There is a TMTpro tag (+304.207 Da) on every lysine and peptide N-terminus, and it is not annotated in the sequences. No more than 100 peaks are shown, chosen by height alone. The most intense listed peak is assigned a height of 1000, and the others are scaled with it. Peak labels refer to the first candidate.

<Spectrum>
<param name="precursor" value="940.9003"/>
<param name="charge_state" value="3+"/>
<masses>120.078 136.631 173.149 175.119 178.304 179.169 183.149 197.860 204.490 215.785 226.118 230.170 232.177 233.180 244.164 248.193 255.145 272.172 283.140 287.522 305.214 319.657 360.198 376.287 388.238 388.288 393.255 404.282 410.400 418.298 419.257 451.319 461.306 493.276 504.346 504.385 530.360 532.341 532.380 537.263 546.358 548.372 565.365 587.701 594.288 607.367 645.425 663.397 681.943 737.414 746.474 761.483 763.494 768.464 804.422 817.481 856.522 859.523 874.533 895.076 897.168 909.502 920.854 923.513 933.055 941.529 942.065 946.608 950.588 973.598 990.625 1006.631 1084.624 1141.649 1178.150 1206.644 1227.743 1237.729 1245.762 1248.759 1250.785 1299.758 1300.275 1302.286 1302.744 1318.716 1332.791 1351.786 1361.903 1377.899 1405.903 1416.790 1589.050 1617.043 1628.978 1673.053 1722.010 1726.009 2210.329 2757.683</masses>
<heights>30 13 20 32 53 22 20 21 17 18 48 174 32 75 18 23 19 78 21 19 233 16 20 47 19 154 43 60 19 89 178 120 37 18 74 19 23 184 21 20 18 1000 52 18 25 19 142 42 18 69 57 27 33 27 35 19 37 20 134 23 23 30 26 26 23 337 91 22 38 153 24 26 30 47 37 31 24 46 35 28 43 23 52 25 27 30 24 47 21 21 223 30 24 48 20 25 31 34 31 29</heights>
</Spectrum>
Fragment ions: internal PQ 226.118; internal GPQ 283.140; intact tag 305.214; b1 419.257; y1 451.319; internal PLGPQ 493.276; a2 504.346; internal VK-CO 504.385; y2-H2O 530.360; b2 532.341; internal VK 532.380; y2 548.372; b3 645.425; y3 663.397; b4 746.474; internal TQVK 761.483; b5-H2O 856.522; y5-CH4SO 859.523; b5 874.533; y5 923.513; b6 973.598; y7-CH4SO 1084.624; y8-CH4SO 1141.649; y10-CH4SO 1351.786; a7 1377.899; b7 1405.903; b10 1673.053
Putative peptide: NILTQVKPLGPQLM[Oxidation]DPK (confidence 0.99)
Modified residues: oxidation on M14 | Elemental formula: C109[13C]21H221N25[15N]6O34S | Theoretical neutral mass: 2819.6765 Da | Mass error: +0.9 ppm | Explained intensity: 51% | Cleavages seen: 12 of 16 | Protein: Corneodesmosin (Cdsn, Q7TPC1) | Neutral mass: 2819.679 Da | Order not fixed by the main ion series: P8-G10, P11-Q12, L13-M14

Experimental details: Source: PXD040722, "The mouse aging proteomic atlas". organism=Mus musculus. The sample: strain: C57BL/6J; genotype: wild type; mixed in run: ages 6, 15, 24 and 30 months. The proteins were cleaved with trypsin. These spectra were measured on Orbitrap Fusion Lumos.